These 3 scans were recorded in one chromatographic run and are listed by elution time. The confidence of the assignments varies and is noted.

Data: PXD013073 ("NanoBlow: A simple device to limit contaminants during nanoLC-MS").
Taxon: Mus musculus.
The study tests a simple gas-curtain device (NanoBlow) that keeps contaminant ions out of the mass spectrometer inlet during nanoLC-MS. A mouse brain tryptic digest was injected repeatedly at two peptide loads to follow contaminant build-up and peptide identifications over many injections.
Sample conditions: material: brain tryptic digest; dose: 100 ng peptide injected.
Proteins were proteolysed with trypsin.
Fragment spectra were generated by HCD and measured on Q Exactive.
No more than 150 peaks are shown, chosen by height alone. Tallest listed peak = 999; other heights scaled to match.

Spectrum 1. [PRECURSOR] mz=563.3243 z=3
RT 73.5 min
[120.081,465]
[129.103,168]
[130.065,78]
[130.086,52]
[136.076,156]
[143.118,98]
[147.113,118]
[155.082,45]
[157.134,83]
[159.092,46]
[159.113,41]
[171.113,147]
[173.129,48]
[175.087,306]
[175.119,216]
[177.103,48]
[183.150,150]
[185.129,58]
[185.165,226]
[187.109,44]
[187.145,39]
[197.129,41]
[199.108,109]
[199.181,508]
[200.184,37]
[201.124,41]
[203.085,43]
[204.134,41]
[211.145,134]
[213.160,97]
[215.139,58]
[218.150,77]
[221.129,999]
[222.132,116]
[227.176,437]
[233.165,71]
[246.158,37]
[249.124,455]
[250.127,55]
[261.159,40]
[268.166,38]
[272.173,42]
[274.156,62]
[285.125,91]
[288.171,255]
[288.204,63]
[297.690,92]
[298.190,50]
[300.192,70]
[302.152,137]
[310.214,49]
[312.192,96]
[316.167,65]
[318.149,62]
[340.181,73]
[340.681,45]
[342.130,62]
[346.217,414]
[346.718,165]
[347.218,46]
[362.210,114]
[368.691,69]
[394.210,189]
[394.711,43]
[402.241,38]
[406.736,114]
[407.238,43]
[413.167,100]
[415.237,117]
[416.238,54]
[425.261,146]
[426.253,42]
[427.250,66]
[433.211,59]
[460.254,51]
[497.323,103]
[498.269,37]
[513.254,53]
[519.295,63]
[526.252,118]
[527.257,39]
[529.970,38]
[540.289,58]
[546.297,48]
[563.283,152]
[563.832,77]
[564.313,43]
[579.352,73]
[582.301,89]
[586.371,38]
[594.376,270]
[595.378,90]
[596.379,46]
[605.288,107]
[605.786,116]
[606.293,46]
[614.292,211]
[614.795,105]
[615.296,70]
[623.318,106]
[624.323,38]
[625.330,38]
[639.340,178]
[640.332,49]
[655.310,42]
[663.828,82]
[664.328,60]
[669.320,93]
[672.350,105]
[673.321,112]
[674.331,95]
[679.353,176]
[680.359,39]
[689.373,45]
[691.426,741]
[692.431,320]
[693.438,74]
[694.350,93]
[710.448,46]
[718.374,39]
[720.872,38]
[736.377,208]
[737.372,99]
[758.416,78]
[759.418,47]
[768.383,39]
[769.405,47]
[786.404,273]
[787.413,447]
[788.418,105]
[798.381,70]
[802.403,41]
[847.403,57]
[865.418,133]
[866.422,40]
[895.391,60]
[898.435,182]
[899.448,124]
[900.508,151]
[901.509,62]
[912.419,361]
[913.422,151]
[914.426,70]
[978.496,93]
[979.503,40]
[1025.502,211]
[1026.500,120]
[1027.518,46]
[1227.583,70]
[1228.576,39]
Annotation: 736.377: y7, 679.353: y6, 129.103: y1-H2O, 171.113: a2, 865.418: y8, 147.113: y1, 199.108: b2, 312.192: b3, 978.496: y9, 582.301: y5, 340.181: y6++, 579.352: b6-H2O, 368.691: y7++, 433.211: y8++, 847.403: y8-H2O, 130.086: y1-NH3, 546.297: y10++, 710.448: b7, 340.681: y6++ isotope, 187.109: y2-NH3, 204.134: y2, 866.422: y8 isotope, 979.503: y9 isotope, 680.359: y6 isotope
Candidate peptides:
#1 TPLVSVLLEGPPH(cam)SGK: weak, 40%

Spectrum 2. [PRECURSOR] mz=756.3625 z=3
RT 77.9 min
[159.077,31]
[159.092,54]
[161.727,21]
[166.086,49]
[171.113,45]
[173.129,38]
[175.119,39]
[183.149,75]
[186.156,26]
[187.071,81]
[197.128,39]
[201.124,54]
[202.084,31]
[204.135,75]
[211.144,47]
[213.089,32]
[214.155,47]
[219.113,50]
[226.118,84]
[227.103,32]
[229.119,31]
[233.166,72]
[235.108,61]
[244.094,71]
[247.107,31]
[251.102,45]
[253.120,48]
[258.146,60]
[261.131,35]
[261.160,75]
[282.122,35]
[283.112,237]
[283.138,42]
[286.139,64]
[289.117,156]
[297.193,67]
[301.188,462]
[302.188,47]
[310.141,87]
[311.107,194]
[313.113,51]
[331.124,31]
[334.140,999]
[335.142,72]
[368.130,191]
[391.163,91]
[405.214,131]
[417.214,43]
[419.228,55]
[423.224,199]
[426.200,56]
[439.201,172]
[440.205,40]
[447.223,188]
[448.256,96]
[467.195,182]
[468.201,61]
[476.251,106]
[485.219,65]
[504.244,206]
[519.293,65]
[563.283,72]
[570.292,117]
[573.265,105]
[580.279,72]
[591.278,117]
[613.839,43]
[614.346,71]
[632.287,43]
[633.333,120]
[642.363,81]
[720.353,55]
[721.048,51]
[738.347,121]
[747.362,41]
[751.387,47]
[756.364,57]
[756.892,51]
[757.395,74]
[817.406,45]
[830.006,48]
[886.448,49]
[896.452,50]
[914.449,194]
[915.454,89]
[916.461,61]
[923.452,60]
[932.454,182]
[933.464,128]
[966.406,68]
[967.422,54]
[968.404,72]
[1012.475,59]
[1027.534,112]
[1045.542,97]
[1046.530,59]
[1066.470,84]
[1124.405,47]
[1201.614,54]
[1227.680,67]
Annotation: no assignments
Candidate peptides: no confident match

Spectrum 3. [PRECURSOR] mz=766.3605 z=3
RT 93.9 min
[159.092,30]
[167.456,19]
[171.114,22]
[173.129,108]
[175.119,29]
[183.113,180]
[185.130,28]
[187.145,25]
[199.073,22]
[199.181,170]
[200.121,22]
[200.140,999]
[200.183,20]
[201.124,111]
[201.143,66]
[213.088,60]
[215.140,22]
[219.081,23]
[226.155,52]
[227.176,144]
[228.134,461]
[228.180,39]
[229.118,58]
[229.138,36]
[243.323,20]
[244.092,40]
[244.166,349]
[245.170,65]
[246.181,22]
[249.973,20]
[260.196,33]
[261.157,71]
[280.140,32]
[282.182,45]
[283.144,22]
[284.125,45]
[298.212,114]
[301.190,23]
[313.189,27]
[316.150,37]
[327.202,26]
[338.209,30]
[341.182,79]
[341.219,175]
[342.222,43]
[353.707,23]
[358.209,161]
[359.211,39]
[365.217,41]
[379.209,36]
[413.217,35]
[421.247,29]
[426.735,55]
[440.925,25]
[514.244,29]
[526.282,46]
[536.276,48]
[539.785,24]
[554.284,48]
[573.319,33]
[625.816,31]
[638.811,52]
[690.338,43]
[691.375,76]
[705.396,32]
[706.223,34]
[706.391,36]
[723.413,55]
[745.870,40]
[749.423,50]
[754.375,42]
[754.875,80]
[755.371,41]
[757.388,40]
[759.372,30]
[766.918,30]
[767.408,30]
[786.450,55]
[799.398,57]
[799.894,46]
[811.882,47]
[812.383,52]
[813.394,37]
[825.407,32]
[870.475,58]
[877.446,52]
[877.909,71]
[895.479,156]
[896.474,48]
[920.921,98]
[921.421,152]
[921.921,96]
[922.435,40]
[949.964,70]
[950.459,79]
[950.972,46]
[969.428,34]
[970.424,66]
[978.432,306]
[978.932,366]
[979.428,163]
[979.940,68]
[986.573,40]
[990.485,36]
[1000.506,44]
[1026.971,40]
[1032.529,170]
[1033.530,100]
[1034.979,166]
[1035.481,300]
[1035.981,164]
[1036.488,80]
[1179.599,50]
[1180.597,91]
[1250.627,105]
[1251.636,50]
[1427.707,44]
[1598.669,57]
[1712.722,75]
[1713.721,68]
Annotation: 200.140: a2, 228.134: b2, 978.932: y17++ isotope, 244.166: y2, 978.432: y17++, 1035.481: y18++ isotope, 341.219: b3, 199.181: internal LI-CO, 1032.529: y9, 1034.979: y18++, 1035.981: y18++ 2nd isotope, 979.428: y17++ 2nd isotope, 358.209: y3, 895.479: y8, 921.421: y16++ isotope, 227.176: internal LI, 201.124: internal ID-CO, 1250.627: y11, 1033.530: y9 isotope, 920.921: y16++, 921.921: y16++ 2nd isotope, 1180.597: y10 isotope, 1036.488: y18++ 3rd isotope, 754.875: y13++ isotope, 341.182: y3-NH3, 691.375: y6, 201.143: a2 isotope, 245.170: y2 isotope, 229.118: internal ID, 877.446: y8-H2O, 812.383: y14++ isotope, 226.155: y2-H2O, 1179.599: y10, 1251.636: y11 isotope, 811.882: y14++, 342.222: b3 isotope, 690.338: y12++, 754.375: y13++, 755.371: y13++ 2nd isotope, 745.870: y13-NH3++, 244.092: internal DQ, 1026.971: b18++, 359.211: y3 isotope, 228.180: internal LI isotope, 316.150: internal IDS, 229.138: b2 isotope, 969.428: y17-H2O++, 625.816: y11++, 219.081: internal SM, 200.183: internal LI-CO isotope
Candidate peptides:
#1 NLIDSMDQEAFHGFSFVNPK via the M+1 peak: strong, 90%
Chemical formula: C103H150N26O32S
Matched intensity: 67%
From protein: Protein kinase C delta type (Prkcd, P28867)
Position in protein: 648-667
Stretches of unproven order: N1-L2, S5-M6, G13-F14, S15-V17, P19-K20